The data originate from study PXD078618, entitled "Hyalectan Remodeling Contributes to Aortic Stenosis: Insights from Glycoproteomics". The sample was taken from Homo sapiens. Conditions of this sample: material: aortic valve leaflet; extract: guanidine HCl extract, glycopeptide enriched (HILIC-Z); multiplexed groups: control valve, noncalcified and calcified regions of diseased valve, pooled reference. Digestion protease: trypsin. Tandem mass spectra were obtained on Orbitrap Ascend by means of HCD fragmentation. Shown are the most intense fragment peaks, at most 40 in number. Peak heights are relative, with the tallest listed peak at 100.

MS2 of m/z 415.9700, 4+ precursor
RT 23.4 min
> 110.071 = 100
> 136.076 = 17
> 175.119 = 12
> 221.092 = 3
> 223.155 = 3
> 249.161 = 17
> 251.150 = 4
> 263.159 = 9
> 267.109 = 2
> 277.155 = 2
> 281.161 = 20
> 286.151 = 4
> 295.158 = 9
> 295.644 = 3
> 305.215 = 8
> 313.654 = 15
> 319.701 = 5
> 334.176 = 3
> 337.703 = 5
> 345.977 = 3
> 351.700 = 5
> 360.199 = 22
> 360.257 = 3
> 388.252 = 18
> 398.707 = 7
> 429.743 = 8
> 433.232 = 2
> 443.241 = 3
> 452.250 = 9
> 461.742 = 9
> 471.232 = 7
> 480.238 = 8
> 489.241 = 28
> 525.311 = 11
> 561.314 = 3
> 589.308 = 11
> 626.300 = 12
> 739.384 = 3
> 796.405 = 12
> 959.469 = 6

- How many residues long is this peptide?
  It has 11 residues.

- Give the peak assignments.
  imm H: 110.07
imm Y: 136.08
y1: 175.12
YG internal: 221.09
HL-CO internal: 223.16
LY-CO internal: 249.16
HL internal: 251.15
HE internal: 267.11
LY internal: 277.16
y2-NH3: 286.15
b2²⁺: 295.16
whole tag: 305.22
y5²⁺: 313.65
LYG internal: 334.18
b3²⁺: 351.70
y3: 360.20
y7²⁺: 398.71
b4²⁺: 433.23
b1: 452.25
b5²⁺: 461.74
y4-H2O: 471.23
y8²⁺: 480.24
y4: 489.24
b2-CH4SO: 525.31
a2: 561.31
b2: 589.31
y5: 626.30
y6: 739.38
y7: 796.41
y8: 959.47

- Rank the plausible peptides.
  [TMTpro]-M[Oxidation]HLYGLHEGQR (0.99)

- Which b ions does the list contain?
  b1, b2, b3, b4 and b5.